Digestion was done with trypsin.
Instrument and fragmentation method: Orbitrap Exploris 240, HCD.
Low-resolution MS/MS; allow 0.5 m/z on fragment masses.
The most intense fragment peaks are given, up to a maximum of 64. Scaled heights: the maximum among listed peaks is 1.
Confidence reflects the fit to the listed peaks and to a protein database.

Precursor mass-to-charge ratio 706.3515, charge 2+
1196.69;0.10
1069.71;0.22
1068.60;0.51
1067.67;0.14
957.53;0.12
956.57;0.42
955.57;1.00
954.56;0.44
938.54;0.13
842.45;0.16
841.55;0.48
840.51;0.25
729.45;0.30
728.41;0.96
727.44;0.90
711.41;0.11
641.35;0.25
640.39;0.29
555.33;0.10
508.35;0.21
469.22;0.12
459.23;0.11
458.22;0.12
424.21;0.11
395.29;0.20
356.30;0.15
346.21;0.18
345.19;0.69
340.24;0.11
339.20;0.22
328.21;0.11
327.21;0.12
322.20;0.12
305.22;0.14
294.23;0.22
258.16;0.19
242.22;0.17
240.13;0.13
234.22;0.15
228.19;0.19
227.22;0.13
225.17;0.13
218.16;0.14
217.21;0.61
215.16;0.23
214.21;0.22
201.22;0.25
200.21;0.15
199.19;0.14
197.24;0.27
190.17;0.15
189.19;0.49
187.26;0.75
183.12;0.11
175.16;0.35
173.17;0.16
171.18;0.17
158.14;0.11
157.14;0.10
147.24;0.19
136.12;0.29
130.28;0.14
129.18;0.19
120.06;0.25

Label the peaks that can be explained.
175.16 y1
322.20 y2
469.22 y3
640.39 y5
727.44 y6
840.51 y7
954.56 y8
1067.67 y9
217.21 b2
345.19 b3
458.22 b4
157.14 y1-H2O
158.14 y1-NH3
305.22 y2-NH3
199.19 b2-H2O
327.21 b3-H2O
555.33 b5-NH3
189.19 a2
120.06 immonium F

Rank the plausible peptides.
SEQLNISGNFFR
How sure: very high

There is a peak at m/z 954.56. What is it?
Ion y8 is the peak at m/z 954.56: the last 8 residues (NISGNFFR), charge 1+.

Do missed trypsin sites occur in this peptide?
Count: 0.

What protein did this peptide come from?
Large ribosomal subunit protein uL13 (551418, A0A7M7R9C5), residues 40 to 51.

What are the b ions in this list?
b2, b3 and b4.